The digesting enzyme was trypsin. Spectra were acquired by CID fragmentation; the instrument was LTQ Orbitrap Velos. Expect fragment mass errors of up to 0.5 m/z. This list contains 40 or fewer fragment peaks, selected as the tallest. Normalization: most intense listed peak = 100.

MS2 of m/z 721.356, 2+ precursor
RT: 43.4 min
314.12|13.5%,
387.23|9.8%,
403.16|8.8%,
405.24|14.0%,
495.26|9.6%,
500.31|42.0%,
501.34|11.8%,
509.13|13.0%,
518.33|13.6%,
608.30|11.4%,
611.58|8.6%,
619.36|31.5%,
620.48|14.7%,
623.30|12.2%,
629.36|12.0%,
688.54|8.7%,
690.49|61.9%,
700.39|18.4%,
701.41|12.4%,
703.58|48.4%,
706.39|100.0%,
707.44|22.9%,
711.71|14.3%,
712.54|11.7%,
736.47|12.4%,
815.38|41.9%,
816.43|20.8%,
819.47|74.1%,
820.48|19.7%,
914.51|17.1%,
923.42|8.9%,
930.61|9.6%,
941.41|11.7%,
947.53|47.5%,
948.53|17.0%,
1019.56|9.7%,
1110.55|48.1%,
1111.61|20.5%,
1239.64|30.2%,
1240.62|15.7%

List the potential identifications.
1) TTEYQLSTLEEK: 99%

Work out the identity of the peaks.
* 314.12 = b3-H2O
* 387.23 = y3-H2O
* 405.24 = y3
* 495.26 = b4
* 500.31 = y4-H2O
* 501.34 = y4-H2O isotope
* 518.33 = y4
* 619.36 = y5
* 623.30 = b5
* 706.39 = y6
* 707.44 = y6 isotope
* 736.47 = b6
* 819.47 = y7
* 820.48 = y7 isotope
* 947.53 = y8
* 948.53 = y8 isotope
* 1019.56 = b9-H2O
* 1110.55 = y9
* 1111.61 = y9 isotope
* 1239.64 = y10
* 1240.62 = y10 isotope

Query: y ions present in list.
y3, y4, y5, y6, y7, y8, y9 and y10.